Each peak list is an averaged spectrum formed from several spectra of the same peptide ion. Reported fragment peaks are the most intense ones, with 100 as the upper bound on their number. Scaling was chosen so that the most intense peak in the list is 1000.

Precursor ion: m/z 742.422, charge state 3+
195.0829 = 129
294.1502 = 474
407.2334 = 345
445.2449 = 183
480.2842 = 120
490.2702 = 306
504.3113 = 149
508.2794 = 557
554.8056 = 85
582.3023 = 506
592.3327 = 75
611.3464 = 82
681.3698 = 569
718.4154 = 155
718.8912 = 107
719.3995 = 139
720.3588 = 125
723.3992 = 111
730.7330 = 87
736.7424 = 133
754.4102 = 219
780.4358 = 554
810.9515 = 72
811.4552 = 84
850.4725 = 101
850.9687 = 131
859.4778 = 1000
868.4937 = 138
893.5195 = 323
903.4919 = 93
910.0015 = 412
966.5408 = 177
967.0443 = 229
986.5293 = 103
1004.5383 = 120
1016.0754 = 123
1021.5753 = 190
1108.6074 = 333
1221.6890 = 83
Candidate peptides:
  GHVLTPIAGGTISQLVVHNVGR | 99%
Mods: none
Theoretical neutral mass: 2224.2440 Da
Intensity explained: 94%
Bond coverage: 16 of 21
Peak labels:
ion	m/z
b2+	195.08
b3+	294.15
b4+	407.23
y4+	445.24
a5+	480.28
b5-H2O+	490.27
b5+	508.28
y10++	554.81
y5+	582.30
y11++	611.35
y6+	681.37
b7+	718.42
y14++	718.89
y14++ isotope	719.40
b15++	723.40
parent-NH3+++	736.74
y15++	754.41
y7+	780.44
y16++	810.95
y16++ isotope	811.46
y17-H2O++	850.47
y17-NH3++	850.97
y17++	859.48
y8+	893.52
b10+	903.49
y18++	910.00
y19++	966.54
y19++ isotope	967.04
b11-H2O+	986.53
b11+	1004.54
y20++	1016.08
y9+	1021.58
y10+	1108.61
y11+	1221.69

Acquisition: The origin of the sample is Zea mays. MS2 fragmentation method: CID.